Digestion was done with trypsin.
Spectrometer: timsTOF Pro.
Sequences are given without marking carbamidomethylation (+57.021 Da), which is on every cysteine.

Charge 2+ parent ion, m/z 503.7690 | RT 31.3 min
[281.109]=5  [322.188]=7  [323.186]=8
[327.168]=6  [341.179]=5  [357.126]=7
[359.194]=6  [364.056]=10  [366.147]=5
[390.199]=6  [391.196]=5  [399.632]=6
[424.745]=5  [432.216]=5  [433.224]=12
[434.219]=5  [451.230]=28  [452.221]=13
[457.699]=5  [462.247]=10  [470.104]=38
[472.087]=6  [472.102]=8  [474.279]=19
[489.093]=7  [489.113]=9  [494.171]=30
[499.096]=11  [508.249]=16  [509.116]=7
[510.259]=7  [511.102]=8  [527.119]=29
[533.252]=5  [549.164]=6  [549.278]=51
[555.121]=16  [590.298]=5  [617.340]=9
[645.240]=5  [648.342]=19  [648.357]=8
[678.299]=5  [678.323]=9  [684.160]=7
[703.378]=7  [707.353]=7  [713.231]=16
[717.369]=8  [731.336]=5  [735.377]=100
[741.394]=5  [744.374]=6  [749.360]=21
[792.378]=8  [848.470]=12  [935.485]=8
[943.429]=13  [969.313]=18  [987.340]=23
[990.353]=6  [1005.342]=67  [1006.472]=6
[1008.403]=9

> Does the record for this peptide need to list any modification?
No reportable modification.

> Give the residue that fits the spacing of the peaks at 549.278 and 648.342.
Delta = 99.064; match: valine (V) (residue mass 99.068).

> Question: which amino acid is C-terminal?
Arginine, written R.

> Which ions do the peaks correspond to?
y3 462.247, y4 549.278, y5 648.342, y6 735.377, y7 848.470, y8 935.485, b4 359.194, y6-H2O 717.369, b4-H2O 341.179

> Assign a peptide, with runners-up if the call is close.
ASISVSWTR [99%]

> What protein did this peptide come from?
TetR family transcriptional regulator (CCNA_00769, A0A0H3C4K4), residues 124 to 132.

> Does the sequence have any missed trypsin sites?
No, none.

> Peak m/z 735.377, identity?
m/z 735.377 is y6: the last 6 residues (SVSWTR), charge 1+.

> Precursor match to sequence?
The expected m/z is 503.7694, making the error -0.9 ppm.